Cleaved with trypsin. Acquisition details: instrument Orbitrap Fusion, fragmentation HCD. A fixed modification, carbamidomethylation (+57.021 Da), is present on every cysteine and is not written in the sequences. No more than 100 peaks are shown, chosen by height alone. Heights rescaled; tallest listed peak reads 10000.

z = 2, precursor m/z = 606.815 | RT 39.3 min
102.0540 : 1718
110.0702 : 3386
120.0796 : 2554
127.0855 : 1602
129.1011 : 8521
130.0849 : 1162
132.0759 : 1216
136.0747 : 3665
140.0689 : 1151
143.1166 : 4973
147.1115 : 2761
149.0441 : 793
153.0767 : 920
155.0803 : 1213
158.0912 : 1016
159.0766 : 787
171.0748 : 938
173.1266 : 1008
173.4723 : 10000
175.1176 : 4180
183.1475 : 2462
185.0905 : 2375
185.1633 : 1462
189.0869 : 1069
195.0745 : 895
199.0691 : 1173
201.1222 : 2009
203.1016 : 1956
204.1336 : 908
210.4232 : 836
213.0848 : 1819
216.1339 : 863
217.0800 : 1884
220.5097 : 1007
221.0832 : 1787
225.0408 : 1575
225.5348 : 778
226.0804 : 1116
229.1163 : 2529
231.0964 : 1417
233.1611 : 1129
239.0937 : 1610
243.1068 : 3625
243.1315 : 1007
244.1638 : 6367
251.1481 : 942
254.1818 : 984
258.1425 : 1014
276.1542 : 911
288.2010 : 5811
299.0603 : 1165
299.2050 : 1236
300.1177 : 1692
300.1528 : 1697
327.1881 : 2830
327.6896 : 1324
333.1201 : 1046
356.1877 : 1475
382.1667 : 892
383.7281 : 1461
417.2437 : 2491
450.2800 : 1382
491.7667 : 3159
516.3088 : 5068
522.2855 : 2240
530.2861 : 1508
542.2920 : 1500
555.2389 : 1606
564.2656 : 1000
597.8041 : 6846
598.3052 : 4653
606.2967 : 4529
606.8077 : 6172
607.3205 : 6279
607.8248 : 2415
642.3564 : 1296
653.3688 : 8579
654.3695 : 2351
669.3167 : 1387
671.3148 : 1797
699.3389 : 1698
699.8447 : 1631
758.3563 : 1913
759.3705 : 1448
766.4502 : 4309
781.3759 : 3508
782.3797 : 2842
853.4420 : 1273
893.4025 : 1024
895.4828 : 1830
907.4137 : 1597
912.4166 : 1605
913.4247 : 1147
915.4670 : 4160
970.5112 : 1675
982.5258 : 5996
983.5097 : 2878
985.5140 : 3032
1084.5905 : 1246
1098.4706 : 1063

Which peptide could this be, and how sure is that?
#1 ETSELHVEIR (confidence 0.99)

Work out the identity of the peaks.
a1 = 102.0540, immonium H = 110.0702, y1-NH3 = 158.0912, y1 = 175.1176, a2 = 203.1016, b2-H2O = 213.0848, b2 = 231.0964, y2 = 288.2010, b3-H2O = 300.1177, y5^2 = 327.1881, y5^2 isotope = 327.6896, y6^2 = 383.7281, y3 = 417.2437, y8^2 = 491.7667, y4 = 516.3088, y9^2 = 542.2920, precursor-H2O^2 = 597.8041, precursor-H2O^2 isotope = 598.3052, precursor^2 = 606.8077, y5 = 653.3688, y5 isotope = 654.3695, y6 = 766.4502, b8-H2O = 907.4137, y8 = 982.5258

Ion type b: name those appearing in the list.
b2.

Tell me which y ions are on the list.
y1, y2, y3, y4, y5, y6, y8 and y9.

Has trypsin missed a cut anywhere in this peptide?
None present.

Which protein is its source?
Myosin-11-like isoform X1 (ROHU_015601, A0A498NNZ3), residues 1108 to 1117.